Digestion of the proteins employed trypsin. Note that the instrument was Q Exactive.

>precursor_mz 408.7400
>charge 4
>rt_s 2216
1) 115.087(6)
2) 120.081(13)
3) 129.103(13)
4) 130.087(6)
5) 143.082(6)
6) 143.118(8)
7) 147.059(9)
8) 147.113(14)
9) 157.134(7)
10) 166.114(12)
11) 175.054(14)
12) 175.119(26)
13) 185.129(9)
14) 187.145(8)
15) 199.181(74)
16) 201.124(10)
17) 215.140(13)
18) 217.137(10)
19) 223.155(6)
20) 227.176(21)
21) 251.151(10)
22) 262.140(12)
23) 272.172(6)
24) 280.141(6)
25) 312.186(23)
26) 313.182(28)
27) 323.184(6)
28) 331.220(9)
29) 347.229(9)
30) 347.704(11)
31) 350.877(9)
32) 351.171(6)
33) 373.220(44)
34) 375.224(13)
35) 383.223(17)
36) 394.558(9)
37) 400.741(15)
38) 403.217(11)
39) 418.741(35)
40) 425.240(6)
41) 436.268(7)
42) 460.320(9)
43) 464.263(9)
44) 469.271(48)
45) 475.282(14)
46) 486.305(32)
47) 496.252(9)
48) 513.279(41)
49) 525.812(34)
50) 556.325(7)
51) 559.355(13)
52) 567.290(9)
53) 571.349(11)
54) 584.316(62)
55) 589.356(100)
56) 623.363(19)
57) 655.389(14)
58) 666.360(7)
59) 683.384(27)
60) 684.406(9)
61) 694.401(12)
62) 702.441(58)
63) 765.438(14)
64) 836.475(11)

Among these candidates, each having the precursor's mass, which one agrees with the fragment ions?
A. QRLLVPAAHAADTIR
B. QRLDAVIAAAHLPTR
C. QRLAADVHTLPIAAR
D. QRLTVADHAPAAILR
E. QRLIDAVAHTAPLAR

Answer B: QRLDAVIAAAHLPTR.

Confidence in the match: 0.99
Annotated peaks:
- y1 +R, 175.119
- y3 +PT, 373.220
- y4 +L, 486.305
- y5 +H, 623.363
- y5++, 312.186
- y6 +A, 694.401
- y6++, 347.704
- y7 +A, 765.438
- y7++, 383.223
- y8 +A, 836.475
- y8++, 418.741
- y9++ +I, 475.282
- b4, 513.279
- b5 +A, 584.316
- b6 +V, 683.384
- b4-NH3, 496.252
- b5-NH3, 567.290
- b6-NH3, 666.360
- a5, 556.325
- a6, 655.389
- int(AA-CO), 115.087
- int(AA), 143.082
- int(IA-CO), 157.134
- int(IA), 185.129
- int(HL-CO), 223.155
- int(HL), 251.151
- int(AAH), 280.141